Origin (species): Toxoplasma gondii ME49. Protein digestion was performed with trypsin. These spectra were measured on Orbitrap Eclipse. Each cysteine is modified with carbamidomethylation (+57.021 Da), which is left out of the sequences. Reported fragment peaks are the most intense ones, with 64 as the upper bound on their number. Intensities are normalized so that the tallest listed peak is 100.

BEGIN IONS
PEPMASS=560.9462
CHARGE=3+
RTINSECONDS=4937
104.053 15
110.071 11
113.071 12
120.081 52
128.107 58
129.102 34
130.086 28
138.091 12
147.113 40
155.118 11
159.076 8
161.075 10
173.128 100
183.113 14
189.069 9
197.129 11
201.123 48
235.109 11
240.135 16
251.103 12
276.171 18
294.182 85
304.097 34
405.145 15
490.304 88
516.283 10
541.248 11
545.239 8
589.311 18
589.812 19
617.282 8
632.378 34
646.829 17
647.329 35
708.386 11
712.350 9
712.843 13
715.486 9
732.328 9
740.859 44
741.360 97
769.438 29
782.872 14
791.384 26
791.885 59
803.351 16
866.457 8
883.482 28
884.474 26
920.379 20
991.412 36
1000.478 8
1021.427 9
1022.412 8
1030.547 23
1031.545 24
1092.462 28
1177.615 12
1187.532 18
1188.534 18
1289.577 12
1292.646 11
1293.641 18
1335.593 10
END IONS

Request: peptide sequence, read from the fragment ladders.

The uncharged mass of the precursor at m/z 560.9462 (3+) is 1679.817 Da.

y ladder (C-terminus first), start = water + proton (19.018):
y1 147.113: +128.095 = K
y2 294.182: +147.069 = F
y4 490.304: +196.122 = a gap, perhaps P + V
y6 632.378: +142.074 = perhaps A + A
y7 769.438: +137.060 = H
y8 883.482: +114.044 = N
y9 1030.547: +147.065 = F
y10 1177.615: +147.068 = F
y11 1292.646: +115.031 = D
The last y ion falls 388.18 short of MH+, which corresponds to a stretch of undetermined residues

Result: {388.18}DFFNH{142.074}{196.122}FK, incomplete where a mass is shown.

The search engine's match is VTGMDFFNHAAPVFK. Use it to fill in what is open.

- VTGM: calculated 388.178, observed 388.18
- AA: calculated 142.074, observed 142.074
- PV: calculated 196.121, observed 196.122
Total: 1679.813 Da calculated, 1679.817 Da from the precursor.

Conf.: 99%
Fragment assignments: 104.05 imm. M, 110.07 imm. H, 120.08 imm. F, 129.10 y1-H2O, 130.09 y1-NH3, 147.11 y1, 159.08 internal TG, 161.08 internal GM-CO, 173.13 a2, 183.11 b2-H2O, 189.07 internal GM, 197.13 y3++, 201.12 b2, 240.14 b3-H2O, 276.17 y2-H2O, 294.18 y2, 304.10 internal GMD, 405.15 internal TGMD, 490.30 y4, 589.31 y10++, 589.81 y10++ isotope, 632.38 y6, 646.83 y11++, 712.35 y12++, 740.86 y13++, 769.44 y7, 782.87 y14-NH3++, 791.38 y14++, 866.46 y8-NH3, 883.48 y8, 1030.55 y9, 1031.55 y9 isotope, 1177.62 y10, 1292.65 y11